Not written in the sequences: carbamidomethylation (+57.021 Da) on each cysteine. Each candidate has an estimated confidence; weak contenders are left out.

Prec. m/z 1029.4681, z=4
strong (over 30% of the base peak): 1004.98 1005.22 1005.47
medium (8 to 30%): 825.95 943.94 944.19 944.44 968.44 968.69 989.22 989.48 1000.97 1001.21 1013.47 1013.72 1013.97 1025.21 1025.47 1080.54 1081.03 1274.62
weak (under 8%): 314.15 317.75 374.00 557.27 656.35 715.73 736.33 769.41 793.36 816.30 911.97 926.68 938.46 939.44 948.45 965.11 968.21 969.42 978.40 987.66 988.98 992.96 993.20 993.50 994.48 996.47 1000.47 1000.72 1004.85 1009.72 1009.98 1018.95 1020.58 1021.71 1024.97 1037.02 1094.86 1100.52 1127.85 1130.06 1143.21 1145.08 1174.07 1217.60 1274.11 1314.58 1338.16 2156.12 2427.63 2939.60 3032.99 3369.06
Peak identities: [(656.35, "y11++"), (769.41, "y13++ +PE"), (825.95, "y14++ +L"), (911.97, "y16++ +GD"), (993.50, "y17++ +Y"), (1037.02, "y18++ +S"), (1080.54, "y19++ +S"), (1130.06, "y20++ +V"), (1274.11, "y23++ +NSS"), (1338.16, "y24++ +Q"), (1100.52, "y29+++"), (1143.21, "y30+++ +K"), (926.68, "y32++++ +M(ox)E"), (968.44, "y33++++ +S(ph)"), (816.30, "b6"), (978.40, "b16++"), (314.15, "b3-H3PO4"), (969.42, "b16-H2O++"), (1004.98, "precursor-H3PO4++++"), (1013.47, "precursor-CH4SO++++"), (1024.97, "precursor-H2O++++"), (1025.21, "precursor-NH3++++"), (968.69, "y33++++ M+1"), (1005.22, "precursor-H3PO4++++ M+1"), (1005.47, "precursor-H3PO4++++ M+2"), (1013.72, "precursor-CH4SO++++ M+1"), (1013.97, "precursor-CH4SO++++ M+2"), (1025.47, "precursor-NH3++++ M+1"), (1081.03, "y19++ M+1"), (1274.62, "y23++ M+1")]
Peptide: FPS(ph)M(ox)EKPQFDHQNSSVSSYGDLPELQRPETSPLDR - 0.80; or FPSM(ox)EKPQFDHQNS(ph)SVSSYGDLPELQRPETSPLDR - 0.05; or FPSM(ox)EKPQFDHQNSS(ph)VSSYGDLPELQRPETSPLDR - 0.05
These differ only in where the modification sits.
Measured neutral mass: 4113.843 Da

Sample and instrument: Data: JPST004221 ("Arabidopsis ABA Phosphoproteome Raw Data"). The sample was sourced from Arabidopsis thaliana. Recorded for this sample: strain: Col-0; genotype: wild type; material: shoot; treatment: abscisic acid (ABA); dose: 50 µM; time: 90 min; extract: phosphopeptide enrichment (HAMMOC). enzyme=trypsin. Acquisition details: instrument Q Exactive, fragmentation HCD.